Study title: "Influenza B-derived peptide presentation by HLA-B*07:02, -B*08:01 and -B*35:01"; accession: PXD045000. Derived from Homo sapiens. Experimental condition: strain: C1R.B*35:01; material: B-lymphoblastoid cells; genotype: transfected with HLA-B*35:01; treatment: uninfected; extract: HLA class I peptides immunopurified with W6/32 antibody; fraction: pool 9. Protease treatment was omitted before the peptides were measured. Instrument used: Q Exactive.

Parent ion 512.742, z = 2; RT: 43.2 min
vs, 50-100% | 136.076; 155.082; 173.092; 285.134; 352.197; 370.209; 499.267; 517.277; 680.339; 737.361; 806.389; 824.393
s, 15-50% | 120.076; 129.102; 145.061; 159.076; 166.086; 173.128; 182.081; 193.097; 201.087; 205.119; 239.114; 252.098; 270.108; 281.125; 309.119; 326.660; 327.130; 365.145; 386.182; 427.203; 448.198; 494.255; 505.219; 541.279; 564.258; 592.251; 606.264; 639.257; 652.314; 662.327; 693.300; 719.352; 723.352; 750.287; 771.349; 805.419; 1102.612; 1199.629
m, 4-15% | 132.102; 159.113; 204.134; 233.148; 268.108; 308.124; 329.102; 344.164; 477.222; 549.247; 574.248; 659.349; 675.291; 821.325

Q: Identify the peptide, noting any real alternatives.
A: EASGYFHTL (confidence 0.99)

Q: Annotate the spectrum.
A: 132.102 -> y(1); 136.076 -> imm Y; 145.061 -> internal SG; 159.076 -> internal AS; 173.092 -> a(2); 201.087 -> b(2); 233.148 -> y(2); 239.114 -> internal HT; 270.108 -> b(3)-H2O; 285.134 -> internal FH; 308.124 -> internal SGY; 327.130 -> b(4)-H2O; 352.197 -> y(3)-H2O; 370.209 -> y(3); 386.182 -> internal FHT; 448.198 -> internal YFH; 499.267 -> y(4)-H2O; 505.219 -> internal GYFH; 517.277 -> y(4); 549.247 -> internal YFHT; 662.327 -> y(5)-H2O; 680.339 -> y(5); 719.352 -> y(6)-H2O; 737.361 -> y(6); 806.389 -> y(7)-H2O; 824.393 -> y(7)

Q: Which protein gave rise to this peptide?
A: Phosphatidylinositide phosphatase SAC2 (INPP5F, Q9Y2H2), residues 700 to 708.

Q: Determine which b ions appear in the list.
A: b2.

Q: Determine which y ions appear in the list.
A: y1, y2, y3, y4, y5, y6 and y7.